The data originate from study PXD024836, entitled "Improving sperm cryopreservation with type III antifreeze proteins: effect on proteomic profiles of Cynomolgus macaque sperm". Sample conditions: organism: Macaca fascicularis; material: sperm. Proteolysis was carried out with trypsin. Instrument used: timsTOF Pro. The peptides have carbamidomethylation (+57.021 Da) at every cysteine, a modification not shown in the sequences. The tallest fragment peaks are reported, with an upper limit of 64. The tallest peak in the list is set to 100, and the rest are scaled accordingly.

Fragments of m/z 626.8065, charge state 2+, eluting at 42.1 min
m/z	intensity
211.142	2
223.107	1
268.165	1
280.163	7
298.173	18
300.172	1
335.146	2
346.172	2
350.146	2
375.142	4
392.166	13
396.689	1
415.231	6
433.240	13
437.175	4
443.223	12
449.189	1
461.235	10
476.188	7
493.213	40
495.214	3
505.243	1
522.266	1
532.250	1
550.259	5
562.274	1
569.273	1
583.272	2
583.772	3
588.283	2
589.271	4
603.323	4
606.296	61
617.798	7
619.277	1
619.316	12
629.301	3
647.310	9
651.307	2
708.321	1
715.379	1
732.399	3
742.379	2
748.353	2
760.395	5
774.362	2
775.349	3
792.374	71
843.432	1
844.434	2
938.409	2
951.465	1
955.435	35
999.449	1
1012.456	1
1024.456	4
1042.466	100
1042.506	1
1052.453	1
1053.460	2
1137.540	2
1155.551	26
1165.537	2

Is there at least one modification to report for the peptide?
Modifications to report: none.

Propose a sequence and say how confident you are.
PLSYWLTGCR (very high)

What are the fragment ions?
b2	211.142
b3-H2O	280.163
b3	298.173
y2	335.146
int. YW	350.146
y3-NH3	375.142
y3	392.166
y6^2+	396.689
a4	433.240
int. SYW	437.175
b4-H2O	443.223
b4	461.235
y4-NH3	476.188
y4	493.213
int. LSYW	550.259
y9-H2O^2+	569.273
y5-H2O	588.283
y5-NH3	589.271
y5	606.296
precursor-H2O^2+	617.798
a5	619.316
b5-H2O	629.301
b5	647.310
a6	732.399
b6-H2O	742.379
b6	760.395
y6-H2O	774.362
y6-NH3	775.349
y6	792.374
b7-H2O	843.432
y7-NH3	938.409
y7	955.435
y8-H2O	1024.456
y8	1042.466
y9-H2O	1137.540
y9	1155.551

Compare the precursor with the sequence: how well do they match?
The mass error is -6.8 ppm, as the calculated m/z is 626.8108.